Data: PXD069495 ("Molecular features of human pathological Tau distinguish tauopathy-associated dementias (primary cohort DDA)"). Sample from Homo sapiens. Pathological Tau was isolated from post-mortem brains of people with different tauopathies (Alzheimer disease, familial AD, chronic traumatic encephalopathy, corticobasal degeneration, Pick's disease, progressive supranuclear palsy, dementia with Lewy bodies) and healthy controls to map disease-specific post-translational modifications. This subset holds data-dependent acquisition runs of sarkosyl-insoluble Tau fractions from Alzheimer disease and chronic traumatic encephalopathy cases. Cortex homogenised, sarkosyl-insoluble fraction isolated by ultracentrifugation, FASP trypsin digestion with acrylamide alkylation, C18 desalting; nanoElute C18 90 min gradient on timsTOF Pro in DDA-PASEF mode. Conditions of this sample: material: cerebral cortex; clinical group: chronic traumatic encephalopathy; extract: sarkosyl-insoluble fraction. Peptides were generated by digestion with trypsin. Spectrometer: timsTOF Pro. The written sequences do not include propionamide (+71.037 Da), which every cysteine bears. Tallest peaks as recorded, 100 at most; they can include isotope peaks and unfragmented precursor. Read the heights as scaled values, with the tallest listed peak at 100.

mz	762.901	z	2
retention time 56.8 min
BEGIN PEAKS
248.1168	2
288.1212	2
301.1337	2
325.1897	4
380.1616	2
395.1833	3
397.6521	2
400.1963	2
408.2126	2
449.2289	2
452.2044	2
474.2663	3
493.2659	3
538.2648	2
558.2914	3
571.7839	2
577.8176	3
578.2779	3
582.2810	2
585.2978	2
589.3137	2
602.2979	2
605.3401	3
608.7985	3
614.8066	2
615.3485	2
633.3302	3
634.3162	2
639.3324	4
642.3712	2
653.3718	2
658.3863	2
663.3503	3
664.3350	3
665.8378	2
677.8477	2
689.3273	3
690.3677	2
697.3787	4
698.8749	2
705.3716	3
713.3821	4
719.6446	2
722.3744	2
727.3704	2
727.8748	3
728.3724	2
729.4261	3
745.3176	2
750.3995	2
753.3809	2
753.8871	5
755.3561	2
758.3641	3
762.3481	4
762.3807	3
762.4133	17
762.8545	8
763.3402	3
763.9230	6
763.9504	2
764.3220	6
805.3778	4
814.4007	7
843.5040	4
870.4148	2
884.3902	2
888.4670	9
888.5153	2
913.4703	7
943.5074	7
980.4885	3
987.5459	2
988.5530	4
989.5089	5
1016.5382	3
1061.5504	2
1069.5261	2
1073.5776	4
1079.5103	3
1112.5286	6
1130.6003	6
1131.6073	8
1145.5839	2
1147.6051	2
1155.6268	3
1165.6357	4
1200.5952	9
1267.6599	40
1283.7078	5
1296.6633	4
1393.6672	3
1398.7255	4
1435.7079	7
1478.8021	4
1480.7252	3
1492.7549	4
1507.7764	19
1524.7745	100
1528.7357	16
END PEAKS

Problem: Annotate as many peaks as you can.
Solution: 474.2663: y4 | 658.3863: y6 | 729.4261: y7 | 1073.5776: y10 | 1130.6003: y11 | 1267.6599: y12 | 727.3704: y13 2+ | 395.1833: b3 | 452.2044: b4 | 753.8871: p-H2O 2+ | 1524.7745: p | 727.8748: y13 2+ iso1 | 728.3724: y13 2+ iso2

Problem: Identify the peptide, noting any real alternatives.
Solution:
1. AWHGGCLALAELGR: secure